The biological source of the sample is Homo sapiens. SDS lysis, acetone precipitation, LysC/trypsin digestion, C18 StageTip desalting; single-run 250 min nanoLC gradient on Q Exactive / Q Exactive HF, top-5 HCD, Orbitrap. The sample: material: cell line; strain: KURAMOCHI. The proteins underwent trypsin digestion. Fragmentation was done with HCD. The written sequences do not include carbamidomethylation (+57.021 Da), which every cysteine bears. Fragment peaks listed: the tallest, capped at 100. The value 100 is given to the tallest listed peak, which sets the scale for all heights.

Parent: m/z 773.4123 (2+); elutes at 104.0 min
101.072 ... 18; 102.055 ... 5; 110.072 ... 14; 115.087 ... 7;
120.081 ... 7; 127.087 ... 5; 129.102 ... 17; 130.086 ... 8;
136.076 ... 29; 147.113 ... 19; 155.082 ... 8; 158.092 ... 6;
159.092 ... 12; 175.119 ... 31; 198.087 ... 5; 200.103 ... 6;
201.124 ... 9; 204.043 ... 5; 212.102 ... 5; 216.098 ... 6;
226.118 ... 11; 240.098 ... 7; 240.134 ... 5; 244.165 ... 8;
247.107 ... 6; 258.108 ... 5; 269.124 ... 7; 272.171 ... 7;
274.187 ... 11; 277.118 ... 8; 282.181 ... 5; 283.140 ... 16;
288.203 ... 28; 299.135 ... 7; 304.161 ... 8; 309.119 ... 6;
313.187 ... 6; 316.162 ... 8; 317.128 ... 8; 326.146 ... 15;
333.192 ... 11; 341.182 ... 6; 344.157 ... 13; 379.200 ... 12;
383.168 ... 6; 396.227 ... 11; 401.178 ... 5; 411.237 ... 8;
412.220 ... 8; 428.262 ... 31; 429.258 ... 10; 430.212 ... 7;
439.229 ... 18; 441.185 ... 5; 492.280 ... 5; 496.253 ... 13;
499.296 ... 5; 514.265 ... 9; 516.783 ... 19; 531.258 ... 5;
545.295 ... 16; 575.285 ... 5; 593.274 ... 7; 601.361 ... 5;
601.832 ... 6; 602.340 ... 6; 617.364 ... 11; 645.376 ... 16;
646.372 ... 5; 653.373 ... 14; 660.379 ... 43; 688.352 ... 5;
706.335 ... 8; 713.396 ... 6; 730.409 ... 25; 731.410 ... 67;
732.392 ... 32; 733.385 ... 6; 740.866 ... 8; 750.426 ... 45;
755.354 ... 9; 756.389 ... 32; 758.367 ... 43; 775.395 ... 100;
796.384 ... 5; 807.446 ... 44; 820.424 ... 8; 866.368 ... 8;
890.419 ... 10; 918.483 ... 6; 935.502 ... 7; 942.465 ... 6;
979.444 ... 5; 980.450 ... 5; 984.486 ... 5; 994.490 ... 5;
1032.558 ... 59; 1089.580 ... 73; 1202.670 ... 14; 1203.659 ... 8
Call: GSAGALGPQGPPGAPGVR 99%
Calculated monoisotopic mass: 1544.8059 Da
Error: +2.7 ppm
Share of listed intensity explained: 39%
Protein's organism: Homo sapiens
Residues the ladder does not order: G1-A3, G4-A5, P12-G13, P15-G16
Identified fragments: y12 (1089.580); y11 (1032.558); y8 (750.426); y9 (807.446); y1 (175.119); y4 (428.262); y11 2+ (516.783); b6-H2O (439.229); immonium Q (101.072); internal-GPQ (283.140); y12 2+ (545.295); b5-H2O (326.146); y13 (1202.670); y7 (653.373); b7-H2O (496.253); b5 (344.157); y2 (274.187); internal-PGA (226.118); internal-LGPQ (396.227); b7 (514.265); y4-NH3 (411.237); a5 (316.162); y10 (935.502); y10-NH3 (918.483); internal-AGA (200.103); internal-AGAL (313.187); y13 2+ (601.832); b3 (216.098); y1-NH3 (158.092); b3-H2O (198.087); y5 (499.296)